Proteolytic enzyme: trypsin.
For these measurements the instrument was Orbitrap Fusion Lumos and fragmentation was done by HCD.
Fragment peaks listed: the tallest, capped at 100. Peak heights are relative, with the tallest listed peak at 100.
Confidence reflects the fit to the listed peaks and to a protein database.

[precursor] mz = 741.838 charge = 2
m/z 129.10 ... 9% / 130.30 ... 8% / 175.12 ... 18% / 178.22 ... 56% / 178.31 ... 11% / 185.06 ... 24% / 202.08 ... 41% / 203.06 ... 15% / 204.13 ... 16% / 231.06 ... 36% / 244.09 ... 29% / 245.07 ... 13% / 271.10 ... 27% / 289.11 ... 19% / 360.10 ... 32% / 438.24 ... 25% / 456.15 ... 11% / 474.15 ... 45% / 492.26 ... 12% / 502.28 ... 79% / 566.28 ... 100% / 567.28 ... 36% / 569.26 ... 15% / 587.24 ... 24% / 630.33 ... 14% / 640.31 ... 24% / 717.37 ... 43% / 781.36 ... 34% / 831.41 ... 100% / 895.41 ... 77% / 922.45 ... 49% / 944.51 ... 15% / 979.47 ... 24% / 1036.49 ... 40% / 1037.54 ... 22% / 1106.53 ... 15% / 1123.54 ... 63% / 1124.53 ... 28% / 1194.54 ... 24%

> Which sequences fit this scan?
  SNSASGGPGQAMSFGK (prob. 99%)

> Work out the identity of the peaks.
y1-H2O+ 129.10
b2-NH3+ 185.06
b2+ 202.08
y2+ 204.13
b3-H2O+ 271.10
b3+ 289.11
y4+ 438.24
y6+ 640.31
y9+ 922.45
y10+ 979.47
y11+ 1036.49
y12+ 1123.54
y13+ 1194.54

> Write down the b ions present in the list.
b2 and b3.

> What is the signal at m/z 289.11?
m/z 289.11 is b3+: the first 3 residues (SNS), charge 1+.

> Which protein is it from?
ATP-dependent zinc metalloprotease FtsH (ftsH, M9PS14), residues 142 to 157.

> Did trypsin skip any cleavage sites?
No.